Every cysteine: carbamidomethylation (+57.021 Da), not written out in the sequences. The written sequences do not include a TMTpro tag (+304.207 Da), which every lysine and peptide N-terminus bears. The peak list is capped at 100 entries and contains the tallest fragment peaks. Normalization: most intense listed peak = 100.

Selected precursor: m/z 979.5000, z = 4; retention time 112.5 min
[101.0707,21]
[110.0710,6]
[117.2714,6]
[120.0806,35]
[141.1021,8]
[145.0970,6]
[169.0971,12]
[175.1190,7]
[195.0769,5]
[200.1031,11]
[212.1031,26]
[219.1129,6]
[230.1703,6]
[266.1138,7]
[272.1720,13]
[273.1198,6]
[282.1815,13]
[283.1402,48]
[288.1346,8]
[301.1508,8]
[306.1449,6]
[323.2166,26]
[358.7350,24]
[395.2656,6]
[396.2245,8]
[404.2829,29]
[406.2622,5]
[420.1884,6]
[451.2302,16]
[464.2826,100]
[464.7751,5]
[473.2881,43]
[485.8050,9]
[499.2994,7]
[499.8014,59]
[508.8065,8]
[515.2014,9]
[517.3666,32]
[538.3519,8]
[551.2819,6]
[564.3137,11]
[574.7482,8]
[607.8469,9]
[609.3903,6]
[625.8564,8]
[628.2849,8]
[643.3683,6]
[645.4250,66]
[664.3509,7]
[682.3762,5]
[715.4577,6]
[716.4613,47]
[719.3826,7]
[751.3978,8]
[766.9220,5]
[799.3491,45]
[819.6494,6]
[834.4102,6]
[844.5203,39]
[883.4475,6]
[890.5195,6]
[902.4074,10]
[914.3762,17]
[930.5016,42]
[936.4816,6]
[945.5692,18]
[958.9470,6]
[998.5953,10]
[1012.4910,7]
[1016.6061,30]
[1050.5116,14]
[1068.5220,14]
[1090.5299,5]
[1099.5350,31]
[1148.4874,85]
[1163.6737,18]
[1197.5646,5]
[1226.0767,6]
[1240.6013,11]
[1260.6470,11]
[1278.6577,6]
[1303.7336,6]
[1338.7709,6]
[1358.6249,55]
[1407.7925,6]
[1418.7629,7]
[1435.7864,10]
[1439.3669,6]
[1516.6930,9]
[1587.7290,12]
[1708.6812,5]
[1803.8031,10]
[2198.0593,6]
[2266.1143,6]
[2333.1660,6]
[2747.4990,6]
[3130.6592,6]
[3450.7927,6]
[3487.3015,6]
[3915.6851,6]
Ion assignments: y1 +R (175.12) | y2 +P (272.17) | y3 +Y[Phospho] (515.20) | y4 +L (628.28) | y6 +GN (799.35) | y7 +D (914.38) | y9 +PH (1148.49) | y9 2+ (574.75) | y11 +PI (1358.62) | y13 +SA (1516.69) | y14 +A (1587.73) | y16 +SE (1803.80) | y16 2+ (902.41) | y17 2+ +L (958.95) | y20 +PAI (2198.06) | y20 2+ (1099.54) | y23 2+ +PAN (1240.60) | b1 +V (404.28) | b2 +I (517.37) | b3 +Q (645.43) | b4 +A (716.46) | b5 +Q (844.52) | b6 +T (945.57) | b7 +A (1016.61) | b8 +F (1163.67) | b11 +SAN (1435.79) | y20-H2O 2+ (1090.53) | b7-H2O (998.60) | b10-H2O (1303.73) | b11-NH3 (1418.76) | a11 (1407.79) | PA-CO internal (141.10) | PA internal (169.10) | QA internal (200.10) | NP internal (212.10) | AF internal (219.11) | SAN internal (273.12) | PAI internal (282.18) | ANP internal (283.14) | AFS-H2O internal (288.13) | AQT internal (301.15) | AFS internal (306.14) | PAIL internal (395.27) | NPAI internal (396.22) | FSAN internal (420.19) | PANPA internal (451.23) | PANPAI internal (564.31) | imm. Q (101.07) | imm. H (110.07) | imm. F (120.08)
Rank 1: VIQAQTAFSANPANPAILSEASAPIPHDGNLY[Phospho]PR [very strong, 99%]
PTMs: phosphorylation on Y32
Molecular formula: C165[13C]7H270N45[15N]2O55P
Monoisotopic mass: 3913.9689 Da
Precursor error: +0.5 ppm
Protein match: Syntenin-1 (SDCBP, O00560)
Protein positions: 15-48
Neutral mass: 3913.971 Da
Residues whose order the peaks leave open: S9-N11, P12-N14, P15-I17, S19-E20, S22-A23, P24-I25, P26-H27, G29-N30

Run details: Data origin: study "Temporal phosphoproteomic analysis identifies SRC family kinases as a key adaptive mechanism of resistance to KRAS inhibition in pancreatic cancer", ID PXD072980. The sample was obtained from Homo sapiens. The sample: strain: SU.86.86; material: pancreatic cancer cells. Digestion enzyme: trypsin. For these measurements the instrument was Orbitrap Exploris 480 and fragmentation was done by HCD.